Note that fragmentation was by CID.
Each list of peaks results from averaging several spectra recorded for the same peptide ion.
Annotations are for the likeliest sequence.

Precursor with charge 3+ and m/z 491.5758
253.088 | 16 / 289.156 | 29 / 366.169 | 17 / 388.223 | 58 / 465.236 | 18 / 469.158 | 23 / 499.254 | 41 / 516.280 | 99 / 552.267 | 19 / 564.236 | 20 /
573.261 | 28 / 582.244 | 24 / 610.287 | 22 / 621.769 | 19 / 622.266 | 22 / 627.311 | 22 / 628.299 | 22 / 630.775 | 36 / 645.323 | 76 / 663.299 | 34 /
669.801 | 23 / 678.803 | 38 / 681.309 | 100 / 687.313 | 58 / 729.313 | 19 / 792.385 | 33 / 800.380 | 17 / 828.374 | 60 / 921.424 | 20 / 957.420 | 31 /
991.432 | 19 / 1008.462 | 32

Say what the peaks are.
253.088 is internal DH | 289.156 is y2+ | 366.169 is internal LDH | 388.223 is y3+ | 465.236 is b4+ | 469.158 is internal DHSE | 499.254 is y4-NH3+ | 516.280 is y4+ | 552.267 is b5+ | 573.261 is y9++ | 621.769 is y10-H2O++ | 622.266 is y10-NH3++ | 627.311 is y5-H2O+ | 628.299 is y5-NH3+ | 630.775 is y10++ | 645.323 is y5+ | 663.299 is b6-H2O+ | 678.803 is y11-NH3++ | 681.309 is b6+ | 687.313 is y11++ | 792.385 is y6+ | 800.380 is a7+ | 828.374 is b7+ | 921.424 is y7+ | 957.420 is b8+ | 991.432 is y8-NH3+ | 1008.462 is y8+

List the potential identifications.
VLDHSEFEQVNR 99%